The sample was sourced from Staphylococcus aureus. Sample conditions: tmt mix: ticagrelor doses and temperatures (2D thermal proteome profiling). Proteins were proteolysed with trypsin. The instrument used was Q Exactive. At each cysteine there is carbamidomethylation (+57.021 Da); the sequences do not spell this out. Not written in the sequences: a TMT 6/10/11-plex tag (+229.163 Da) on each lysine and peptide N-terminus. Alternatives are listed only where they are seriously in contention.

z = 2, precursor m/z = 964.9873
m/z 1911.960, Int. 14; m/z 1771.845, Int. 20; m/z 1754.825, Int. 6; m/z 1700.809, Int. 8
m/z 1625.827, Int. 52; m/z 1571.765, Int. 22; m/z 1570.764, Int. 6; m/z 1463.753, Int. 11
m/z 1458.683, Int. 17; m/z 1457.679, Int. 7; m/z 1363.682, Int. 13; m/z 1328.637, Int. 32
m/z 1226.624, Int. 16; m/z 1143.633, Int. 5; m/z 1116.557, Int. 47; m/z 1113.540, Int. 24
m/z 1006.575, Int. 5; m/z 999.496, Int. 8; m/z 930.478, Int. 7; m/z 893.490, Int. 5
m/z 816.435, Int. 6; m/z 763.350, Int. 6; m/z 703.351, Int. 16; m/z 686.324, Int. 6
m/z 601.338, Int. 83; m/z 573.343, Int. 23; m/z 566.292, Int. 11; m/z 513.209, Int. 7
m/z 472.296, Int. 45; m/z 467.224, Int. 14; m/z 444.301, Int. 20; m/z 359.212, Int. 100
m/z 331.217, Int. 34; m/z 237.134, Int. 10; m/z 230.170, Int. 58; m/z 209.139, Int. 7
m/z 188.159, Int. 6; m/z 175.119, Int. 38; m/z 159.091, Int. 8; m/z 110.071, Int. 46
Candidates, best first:
1) EIEPDWNIHVYER | very high, 99%
Modifications: only the fixed ones | Share of listed intensity explained: 86% | Bond coverage: 11 of 12 | Protein: Probable malate:quinone oxidoreductase 2 (mqo2, P65424) | Location: 27-39 | Measured neutral mass: 1927.960 Da
Identified fragments: 359.212: b_1, 601.338: b_3, 230.170: tag ion, 1625.827: b_11, 1116.557: y_8, 110.071: immonium H, 472.296: b_2, 175.119: y_1, 331.217: a_1, 1328.637: y_10, 1113.540: b_7, 573.343: a_3, 444.301: a_2, 1226.624: b_8, 703.351: y_5, 467.224: y_3, 1363.682: b_9, 566.292: y_4, 237.134: internal HV, 999.496: b_6, 159.091: immonium W, 513.209: internal PDWN, 209.139: internal HV-CO, 1457.679: y_11, 930.478: y_7, 816.435: y_6, 686.324: y_5-NH3, 1570.764: y_12, 763.350: internal PDWNIH